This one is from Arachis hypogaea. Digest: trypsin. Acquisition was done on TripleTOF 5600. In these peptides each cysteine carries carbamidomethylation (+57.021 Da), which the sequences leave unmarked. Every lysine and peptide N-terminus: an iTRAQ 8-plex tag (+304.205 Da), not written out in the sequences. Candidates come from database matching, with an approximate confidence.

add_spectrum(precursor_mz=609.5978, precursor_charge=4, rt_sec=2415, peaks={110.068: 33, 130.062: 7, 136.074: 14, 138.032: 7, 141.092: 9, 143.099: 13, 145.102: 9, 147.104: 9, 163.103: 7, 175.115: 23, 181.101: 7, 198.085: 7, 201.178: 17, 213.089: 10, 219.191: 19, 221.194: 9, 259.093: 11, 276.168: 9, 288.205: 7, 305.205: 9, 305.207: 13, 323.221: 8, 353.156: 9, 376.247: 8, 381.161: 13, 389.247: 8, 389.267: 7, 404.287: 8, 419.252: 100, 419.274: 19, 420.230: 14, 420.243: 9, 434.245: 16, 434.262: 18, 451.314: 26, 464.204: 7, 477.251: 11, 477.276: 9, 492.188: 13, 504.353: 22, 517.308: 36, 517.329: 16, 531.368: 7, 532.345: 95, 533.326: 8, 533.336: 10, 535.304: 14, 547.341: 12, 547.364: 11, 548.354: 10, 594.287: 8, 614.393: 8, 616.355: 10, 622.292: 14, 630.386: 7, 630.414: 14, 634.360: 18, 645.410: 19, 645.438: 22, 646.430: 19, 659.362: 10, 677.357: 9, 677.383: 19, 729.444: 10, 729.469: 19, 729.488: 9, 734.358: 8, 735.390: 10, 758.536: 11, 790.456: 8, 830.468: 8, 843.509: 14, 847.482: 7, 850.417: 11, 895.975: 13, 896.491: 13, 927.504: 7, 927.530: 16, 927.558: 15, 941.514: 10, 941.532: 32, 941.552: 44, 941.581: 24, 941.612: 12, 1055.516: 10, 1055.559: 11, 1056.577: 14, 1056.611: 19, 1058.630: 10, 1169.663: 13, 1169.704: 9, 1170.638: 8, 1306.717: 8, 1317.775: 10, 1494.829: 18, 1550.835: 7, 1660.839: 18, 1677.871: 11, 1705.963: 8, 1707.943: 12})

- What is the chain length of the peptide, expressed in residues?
  It has 19 residues.

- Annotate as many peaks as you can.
  - y2+ +TR, 276.168
- y3+ +L, 389.247
- y4+ +Q, 517.308
- y5+ +L, 630.386
- y6+ +V, 729.469
- y8+ +PN[Deamidated], 941.532
- y9+ +D, 1056.577
- y10+ +I, 1169.663
- y11+ +H, 1306.717
- y15+, 1677.871
- y16++ +L, 895.975
- b1+ +N, 419.252
- b2+ +L, 532.345
- b7+, 1058.630
- b11+, 1494.829
- y15-NH3+, 1660.839
- a2+, 504.353
- imm. H, 110.068

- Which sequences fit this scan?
  NLILQGDAHIDPN[Deamidated]VLQLTR, probability 0.85

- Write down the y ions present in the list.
  y2, y3, y4, y5, y6, y8, y9, y10, y11, y15 and y16.

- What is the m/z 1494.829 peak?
  The signal at m/z 1494.829 corresponds to b11+, namely the first 11 residues (NLILQGDAHID), charge 1+.

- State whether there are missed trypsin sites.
  It has none.